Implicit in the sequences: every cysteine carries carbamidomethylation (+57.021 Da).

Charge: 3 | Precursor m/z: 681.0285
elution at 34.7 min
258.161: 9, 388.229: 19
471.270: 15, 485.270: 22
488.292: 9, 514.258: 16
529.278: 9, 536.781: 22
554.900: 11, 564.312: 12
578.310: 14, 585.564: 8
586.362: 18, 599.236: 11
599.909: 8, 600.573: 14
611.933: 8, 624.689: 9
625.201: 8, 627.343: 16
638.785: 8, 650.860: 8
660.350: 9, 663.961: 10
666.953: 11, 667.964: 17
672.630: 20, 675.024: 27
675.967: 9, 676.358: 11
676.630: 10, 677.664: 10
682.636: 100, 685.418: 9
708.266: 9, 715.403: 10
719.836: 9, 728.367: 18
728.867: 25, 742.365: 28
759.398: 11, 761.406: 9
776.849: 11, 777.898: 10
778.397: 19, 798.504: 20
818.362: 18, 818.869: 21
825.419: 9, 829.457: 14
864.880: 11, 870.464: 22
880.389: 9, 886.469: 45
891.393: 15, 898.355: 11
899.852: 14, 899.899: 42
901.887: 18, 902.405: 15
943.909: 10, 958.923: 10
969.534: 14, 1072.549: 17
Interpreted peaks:
  886.47 y9
  742.37 b6
  675.02 precursor-H2O 3+
  728.87 b12 2+ 13C
  485.27 b8 2+
  870.46 b7
  536.78 y10 2+
  778.40 b13 2+ 13C
  388.23 y4
  728.37 b12 2+
  586.36 y6
  1072.55 y10
  514.26 b4
  627.34 b5
  471.27 int(KVWG)
  578.31 b9 2+
  829.46 y8
  969.53 b8
  777.90 b13 2+
  715.40 y7
  529.28 int(DKVW)
Candidates, best first:
1) RDEILDKVWGNEVVVGGR - 99%
Mods: none | Chemical formula: C89H145N27O28 | Calculated monoisotopic mass: 2040.0752 Da | Share of listed intensity explained: 40% | Bonds covered: 11 of 17 | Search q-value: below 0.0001 | Source protein: Phosphate regulon transcriptional regulatory protein PhoB (phoP_1, A0A1G5K5G7) | Position in protein: 183-200 | Observed mass: 2040.064 Da | Residues the ladder does not order: R1-I4, V15-R18

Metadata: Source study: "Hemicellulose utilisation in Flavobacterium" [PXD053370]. Material from Flavobacterium sp. F52 was analysed. Sample details: strain: DSM2064 (UW101); material: whole cells; medium: minimal A medium with glucose. Digestion of the proteins employed trypsin. Data acquired on Orbitrap Fusion.